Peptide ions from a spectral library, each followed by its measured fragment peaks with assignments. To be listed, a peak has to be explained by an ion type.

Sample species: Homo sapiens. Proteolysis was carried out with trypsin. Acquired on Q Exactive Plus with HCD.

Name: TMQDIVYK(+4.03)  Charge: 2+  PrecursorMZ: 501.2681
133.128	14	y1-H2O
134.111	10	y1-NH3
136.076	14	immonium Y
151.138	20	y1
205.101	100	a2
233.095	14	b2
314.202	42	y2
328.187	7	internal DIV
357.177	28	internal QDI
413.270	21	y3
456.246	15	internal QDIV
526.354	11	y4
641.381	19	y5
751.430	11	y6-H2O
752.414	30	y6-NH3
769.440	50	y6
900.488	9	y7
Estimated confidence: very high, 99%

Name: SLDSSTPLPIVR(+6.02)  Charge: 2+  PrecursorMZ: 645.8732
157.062	4	internal SS-H2O
173.129	96	a2
175.072	4	internal SS
181.139	9	y1
183.150	6	internal PL-CO
201.124	39	b2
203.067	9	internal DS
211.145	5	internal PL
229.118	6	internal LD
316.151	19	b3
403.182	6	b4
473.319	6	y4-NH3
490.346	23	y4
603.427	4	y5
700.482	100	y6
801.532	28	y7
888.563	22	y8
975.593	25	y9
1072.610	4	y10-H2O
1090.621	44	y10
Estimated confidence: very high, 99%

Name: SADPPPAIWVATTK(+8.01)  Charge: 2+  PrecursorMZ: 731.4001
155.127	7	y1
159.077	17	b2
169.097	15	internal PA
185.092	17	internal DP-CO
195.113	10	internal PP
213.087	21	internal DP
256.175	7	y2
274.103	24	b3
282.182	15	internal PAI
497.796	19	y9 2+
546.321	100	y10 2+
594.848	72	y11 2+
713.409	22	y6
826.492	11	y7
897.534	6	y8
994.581	53	y9
1091.634	51	y10
1188.685	20	y11
Estimated confidence: very high, 99%

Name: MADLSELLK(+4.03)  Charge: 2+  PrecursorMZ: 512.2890
151.138	26	y1
175.090	100	a2
203.085	32	b2
264.223	17	y2
318.114	20	b3
330.165	25	internal LSE
377.308	15	y3
445.193	15	internal DLSE
593.378	26	y5
706.467	23	y6
821.491	68	y7
892.530	72	y8
Estimated confidence: very high, 99%

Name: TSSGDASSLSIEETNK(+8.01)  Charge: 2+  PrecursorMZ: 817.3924
155.128	15	y1
161.092	61	a2
171.077	35	b2-H2O
189.087	44	b2
258.109	25	b3-H2O
260.088	45	internal SGD
269.171	23	y2
331.126	11	internal SGDA
347.120	18	internal SSGD
370.219	36	y3
430.158	17	b5-H2O
448.169	16	b5
499.262	31	y4
501.193	15	b6-H2O
610.296	11	y5-H2O
628.302	57	y5
741.387	30	y6
828.420	94	y7
941.503	36	y8
1028.535	74	y9
1115.570	100	y10
1186.607	50	y11
1301.634	20	y12
1358.658	32	y13
1445.693	33	y14
Estimated confidence: very high, 99%